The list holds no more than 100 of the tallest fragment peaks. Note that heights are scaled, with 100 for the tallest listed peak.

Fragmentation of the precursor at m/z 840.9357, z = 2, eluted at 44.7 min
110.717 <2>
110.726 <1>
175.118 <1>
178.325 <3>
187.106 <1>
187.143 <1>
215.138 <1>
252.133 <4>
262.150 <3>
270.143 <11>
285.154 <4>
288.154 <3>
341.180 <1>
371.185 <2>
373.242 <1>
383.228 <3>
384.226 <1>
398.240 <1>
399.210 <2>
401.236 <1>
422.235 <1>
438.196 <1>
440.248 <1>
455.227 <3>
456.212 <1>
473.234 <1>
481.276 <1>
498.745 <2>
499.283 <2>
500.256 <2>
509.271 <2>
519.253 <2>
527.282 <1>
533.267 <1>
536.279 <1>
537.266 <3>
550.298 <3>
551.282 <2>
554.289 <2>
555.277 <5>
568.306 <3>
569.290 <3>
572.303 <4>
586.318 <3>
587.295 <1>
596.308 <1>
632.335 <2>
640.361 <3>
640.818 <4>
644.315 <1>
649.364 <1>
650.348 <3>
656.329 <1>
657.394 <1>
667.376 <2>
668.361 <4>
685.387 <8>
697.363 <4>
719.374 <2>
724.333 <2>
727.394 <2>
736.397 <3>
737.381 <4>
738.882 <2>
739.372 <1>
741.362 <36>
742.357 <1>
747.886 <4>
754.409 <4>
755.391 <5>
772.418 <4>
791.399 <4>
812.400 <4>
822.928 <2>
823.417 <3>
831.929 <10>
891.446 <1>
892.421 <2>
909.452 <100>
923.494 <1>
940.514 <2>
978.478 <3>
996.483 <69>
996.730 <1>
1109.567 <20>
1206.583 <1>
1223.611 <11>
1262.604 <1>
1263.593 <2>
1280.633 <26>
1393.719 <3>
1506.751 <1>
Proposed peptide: VSTLGNLSPAPGSTHSR
Est. probability: 0.99
Mods: none; Elemental formula: C70H117N23O25; Bond coverage: 16 of 16; Measured neutral mass: 1679.857 Da; Order not fixed by the main ion series: none
Marked peaks: 175.118 -> y1, 187.106 -> b2, 187.143 -> int(TL-28), 215.138 -> int(TL), 262.150 -> y2, 270.143 -> b3-18, 285.154 -> int(LGN), 288.154 -> b3, 373.242 -> a4, 383.228 -> b4-18, 398.240 -> int(LGNL), 399.210 -> y3, 401.236 -> b4, 440.248 -> b5-18, 455.227 -> y9^2, 498.745 -> y10^2, 500.256 -> y4, 554.289 -> b6-18, 555.277 -> b6-17, 572.303 -> b6, 587.295 -> y5, 640.818 -> y13^2, 644.315 -> y6, 657.394 -> a7, 667.376 -> b7-18, 668.361 -> b7-17, 685.387 -> b7, 697.363 -> y14^2, 724.333 -> y7-17, 738.882 -> y15-18^2, 739.372 -> y15-17^2, 741.362 -> y7, 747.886 -> y15^2, 754.409 -> b8-18, 755.391 -> b8-17, 772.418 -> b8, 791.399 -> y16^2, 812.400 -> y8, 831.929 -> parent-18^2, 891.446 -> y9-18, 892.421 -> y9-17, 909.452 -> y9, 940.514 -> b10, 978.478 -> y10-18, 996.483 -> y10, 1109.567 -> y11, 1206.583 -> y12-17, 1223.611 -> y12, 1263.593 -> y13-17, 1280.633 -> y13, 1393.719 -> y14, 1506.751 -> b16

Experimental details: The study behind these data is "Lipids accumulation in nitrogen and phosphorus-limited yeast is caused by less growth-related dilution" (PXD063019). Species listed for the study: Yarrowia lipolytica and Rhodotorula toruloides. Experimental condition: strain: IFO0880; material: cells; method: label-free data-dependent acquisition, Orbitrap Fusion Lumos. The digest was prepared with trypsin. The data were collected using HCD fragmentation.